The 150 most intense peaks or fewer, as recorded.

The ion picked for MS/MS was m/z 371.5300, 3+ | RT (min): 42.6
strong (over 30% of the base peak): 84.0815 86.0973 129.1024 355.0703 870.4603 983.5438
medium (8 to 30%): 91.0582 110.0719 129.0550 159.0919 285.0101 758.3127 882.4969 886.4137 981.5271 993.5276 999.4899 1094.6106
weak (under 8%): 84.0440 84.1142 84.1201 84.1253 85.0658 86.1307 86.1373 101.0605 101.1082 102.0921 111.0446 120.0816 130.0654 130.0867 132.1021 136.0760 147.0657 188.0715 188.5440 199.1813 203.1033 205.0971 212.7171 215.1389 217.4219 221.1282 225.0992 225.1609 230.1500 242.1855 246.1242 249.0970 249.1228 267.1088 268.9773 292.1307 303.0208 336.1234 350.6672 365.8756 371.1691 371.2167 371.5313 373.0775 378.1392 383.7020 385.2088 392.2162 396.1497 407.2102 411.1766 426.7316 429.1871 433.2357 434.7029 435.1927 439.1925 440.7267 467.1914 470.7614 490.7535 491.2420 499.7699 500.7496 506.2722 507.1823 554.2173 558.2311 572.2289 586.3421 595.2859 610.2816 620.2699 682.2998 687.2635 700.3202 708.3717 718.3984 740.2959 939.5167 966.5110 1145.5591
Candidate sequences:
#1 LLKAEEHSW, 99%
PTMs: none
Theoretical neutral mass: 1111.5662 Da
Share of listed intensity explained: 38%
Source protein: Sestrin-1 (SESN1, Q9Y6P5)
Organism: Homo sapiens
Neutral mass: 1111.568 Da
Order not shown by the fragments: none
Interpreted peaks: 205.0971 [y(1) +W], 292.1307 [y(2) +S], 429.1871 [y(3) +H], 558.2311 [y(4) +E], 687.2635 [y(5) +E], 758.3127 [y(6) +A], 886.4137 [y(7) +K], 999.4899 [y(8) +L], 411.1766 [y(3)-H2O], 740.2959 [y(6)-H2O], 434.7029 [y(7)-H2O(2+)], 435.1927 [y(7)-NH3(2+)], 491.2420 [y(8)-H2O(2+)], 199.1813 [a(2)], 371.5313 [prec(3+)], 378.1392 [internal EEH-H2O], 396.1497 [internal EEH], 467.1914 [internal AEEH], 84.0440 [immonium E-H2O], 84.0815 [immonium K-NH3], 86.0973 [immonium L/I], 101.1082 [immonium K], 110.0719 [immonium H], 159.0919 [immonium W]

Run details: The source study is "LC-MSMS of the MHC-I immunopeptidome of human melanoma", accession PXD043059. organism=Homo sapiens. The sample: extract: MHC class I immunoprecipitated peptides. Sample preparation did not include digestion with a protease. Tandem mass spectra were obtained on orbitrap.